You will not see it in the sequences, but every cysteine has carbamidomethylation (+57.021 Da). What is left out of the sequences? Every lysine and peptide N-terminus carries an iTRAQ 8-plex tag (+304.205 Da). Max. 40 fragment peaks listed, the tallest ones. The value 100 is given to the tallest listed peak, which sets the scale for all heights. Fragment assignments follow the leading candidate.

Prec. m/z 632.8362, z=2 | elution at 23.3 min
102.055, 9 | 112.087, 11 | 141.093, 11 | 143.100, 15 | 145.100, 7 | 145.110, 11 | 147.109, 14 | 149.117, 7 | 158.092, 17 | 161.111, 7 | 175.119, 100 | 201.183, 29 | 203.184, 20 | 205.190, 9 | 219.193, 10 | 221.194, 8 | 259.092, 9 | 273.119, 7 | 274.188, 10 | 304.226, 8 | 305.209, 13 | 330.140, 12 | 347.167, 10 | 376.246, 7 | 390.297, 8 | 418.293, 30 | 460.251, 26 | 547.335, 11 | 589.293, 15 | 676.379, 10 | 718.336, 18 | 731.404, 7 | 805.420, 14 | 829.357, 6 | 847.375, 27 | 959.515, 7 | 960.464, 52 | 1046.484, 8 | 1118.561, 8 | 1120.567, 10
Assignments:
ion	m/z
y1 +R	175.119
y3 +GD	347.167
y4 +L	460.251
y5 +E	589.293
y6 +E	718.336
y7 +E	847.375
b1 +I	418.293
b2 +E	547.335
b3 +E	676.379
b4 +E	805.420
y1-NH3	158.092
y2-NH3	273.119
y3-NH3	330.140
y7-H2O	829.357
a1	390.297
int. EE	259.092
imm. E	102.055
imm. R-NH3	112.087
Top hit: IEEELGDR
Match confidence: 99%
Could also be: none
Molecular formula: C46[13C]7H89N14[15N]O20
Error: -2.8 ppm
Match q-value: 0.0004
From protein: Enolase (eno, B0JMP6)

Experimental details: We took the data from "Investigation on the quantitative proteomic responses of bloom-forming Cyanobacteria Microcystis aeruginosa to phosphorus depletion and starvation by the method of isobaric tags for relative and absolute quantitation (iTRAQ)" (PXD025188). The analysed material came from Microcystis aeruginosa. Sample details: strain: FACHB-905; material: cells; medium: BG-11 with varied phosphorus; time: 7 days; mixed conditions: phosphorus 5.4 mg/L (2 replicates), 0.054 mg/L (3 replicates), 0 mg/L (3 replicates); fraction: SCX fraction 5. Enzymatic digestion was performed using trypsin. Fragment spectra were generated by HCD and measured on Q Exactive HF.